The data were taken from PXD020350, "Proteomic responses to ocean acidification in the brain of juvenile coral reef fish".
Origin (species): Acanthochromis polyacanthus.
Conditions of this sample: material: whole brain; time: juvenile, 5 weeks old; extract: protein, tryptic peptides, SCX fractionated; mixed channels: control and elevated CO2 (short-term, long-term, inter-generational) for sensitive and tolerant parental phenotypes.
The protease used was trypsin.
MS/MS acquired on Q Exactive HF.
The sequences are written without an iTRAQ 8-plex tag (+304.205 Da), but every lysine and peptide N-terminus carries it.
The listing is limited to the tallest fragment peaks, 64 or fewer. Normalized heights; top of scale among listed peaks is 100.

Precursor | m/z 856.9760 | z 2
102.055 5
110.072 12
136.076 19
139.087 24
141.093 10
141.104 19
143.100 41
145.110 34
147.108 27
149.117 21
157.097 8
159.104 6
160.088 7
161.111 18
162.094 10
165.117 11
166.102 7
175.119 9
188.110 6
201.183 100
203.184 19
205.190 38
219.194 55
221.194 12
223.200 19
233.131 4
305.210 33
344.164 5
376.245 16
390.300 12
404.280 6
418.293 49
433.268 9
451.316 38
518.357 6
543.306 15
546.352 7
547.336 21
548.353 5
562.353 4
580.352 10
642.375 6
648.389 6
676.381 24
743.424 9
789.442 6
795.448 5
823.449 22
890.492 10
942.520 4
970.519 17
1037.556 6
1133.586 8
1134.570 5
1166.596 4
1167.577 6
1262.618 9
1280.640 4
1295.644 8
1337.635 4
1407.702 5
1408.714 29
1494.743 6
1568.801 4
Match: IEEFFYEK, probability 0.90
PTMs: only the fixed ones
Formula: C68[13C]14H121N15[15N]2O22
Monoisotopic mass: 1711.9282 Da
Error: +5.4 ppm
Cleavages seen: 7 of 7
Observed mass: 1711.937 Da
Order taken from the database: none
Assignments: 102.055 is imm. E; 136.076 is imm. Y; 305.210 is intact tag; 390.300 is a1; 418.293 is b1; 451.316 is y1; 547.336 is b2; 562.353 is y2-H2O; 580.352 is y2; 648.389 is a3; 676.381 is b3; 743.424 is y3; 795.448 is a4; 823.449 is b4; 890.492 is y4; 942.520 is a5; 970.519 is b5; 1037.556 is y5; 1133.586 is b6; 1166.596 is y6; 1262.618 is b7; 1295.644 is y7